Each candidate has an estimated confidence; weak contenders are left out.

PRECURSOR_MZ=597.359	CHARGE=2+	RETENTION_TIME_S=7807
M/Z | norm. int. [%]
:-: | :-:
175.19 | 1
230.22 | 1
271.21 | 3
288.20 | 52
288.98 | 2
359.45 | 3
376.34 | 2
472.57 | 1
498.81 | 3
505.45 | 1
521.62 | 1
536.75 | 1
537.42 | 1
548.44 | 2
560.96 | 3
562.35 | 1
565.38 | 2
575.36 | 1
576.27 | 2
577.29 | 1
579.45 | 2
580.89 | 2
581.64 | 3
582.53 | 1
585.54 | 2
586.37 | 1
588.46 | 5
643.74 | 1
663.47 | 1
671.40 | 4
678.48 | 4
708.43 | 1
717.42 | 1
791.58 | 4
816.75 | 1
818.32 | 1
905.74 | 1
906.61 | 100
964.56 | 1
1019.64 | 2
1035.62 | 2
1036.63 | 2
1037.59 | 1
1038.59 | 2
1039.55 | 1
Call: (+229.16)-STFLIDLR
How sure: 95%
Alternatives: -
Elemental formula: C52[13C]4H93N12[15N]O15 | Theoretical neutral mass: 1192.7019 Da | Explained intensity: 73% | Bond coverage: 4 of 7 | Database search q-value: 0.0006 | Stretches of unproven order: S1-F3, L7-R8
Annotated peaks:
- 271.21: y2-NH3+
- 288.20: y2+
- 565.38: b3+
- 588.46: p-H2O++
- 678.48: b4+
- 791.58: b5+
- 906.61: b6+

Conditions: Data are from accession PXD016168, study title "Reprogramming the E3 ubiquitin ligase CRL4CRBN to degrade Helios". This one is from Homo sapiens. Sample conditions: run type: fraction series; strain: Jurkat; material: cells; health: T-cell acute lymphoblastic leukemia cell line; time: 4 hours; tmt channels: vehicle (DMSO) x3, ALV1 1 µM, ALV2 1 µM; fraction: 8. Protein cleavage by trypsin. The mass spectrometer used was Orbitrap Fusion Lumos, with CID as the fragmentation method. Fragment tolerance: 0.5 m/z.